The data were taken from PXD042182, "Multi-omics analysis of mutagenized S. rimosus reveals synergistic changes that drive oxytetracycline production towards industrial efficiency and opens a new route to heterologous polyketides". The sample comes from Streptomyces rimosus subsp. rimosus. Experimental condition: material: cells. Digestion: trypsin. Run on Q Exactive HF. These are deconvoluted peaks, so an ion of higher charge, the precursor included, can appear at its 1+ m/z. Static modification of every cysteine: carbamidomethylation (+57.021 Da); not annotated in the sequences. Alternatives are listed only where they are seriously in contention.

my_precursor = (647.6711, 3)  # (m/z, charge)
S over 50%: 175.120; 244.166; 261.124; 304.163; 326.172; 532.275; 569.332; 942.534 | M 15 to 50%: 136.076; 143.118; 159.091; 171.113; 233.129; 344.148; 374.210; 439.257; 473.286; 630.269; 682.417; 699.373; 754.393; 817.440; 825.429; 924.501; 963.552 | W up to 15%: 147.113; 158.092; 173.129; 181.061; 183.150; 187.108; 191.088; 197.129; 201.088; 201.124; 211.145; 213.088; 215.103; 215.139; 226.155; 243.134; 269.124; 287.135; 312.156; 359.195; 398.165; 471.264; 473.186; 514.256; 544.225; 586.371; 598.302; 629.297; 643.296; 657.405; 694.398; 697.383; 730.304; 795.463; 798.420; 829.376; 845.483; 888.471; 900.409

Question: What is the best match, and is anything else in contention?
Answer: AVDDLEWAVPYLPIDPK, 99%

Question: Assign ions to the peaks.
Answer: 147.113 y(1) | 244.166 y(2) | 359.195 y(3) | 569.332 y(5) | 682.417 y(6) | 845.483 y(7) | 942.534 y(8) | 171.113 b(2) | 514.256 b(5) | 643.296 b(6) | 829.376 b(7) | 900.409 b(8) | 226.155 y(2)-18 | 143.118 a(2) | 326.172 int(PID) | 344.148 int(DDL) | 374.210 int(PYL) | 439.257 int(LPID) | 471.264 int(PYLP) | 473.186 int(DDLE) | 699.373 int(PYLPID) | 136.076 imm(Y) | 159.091 imm(W)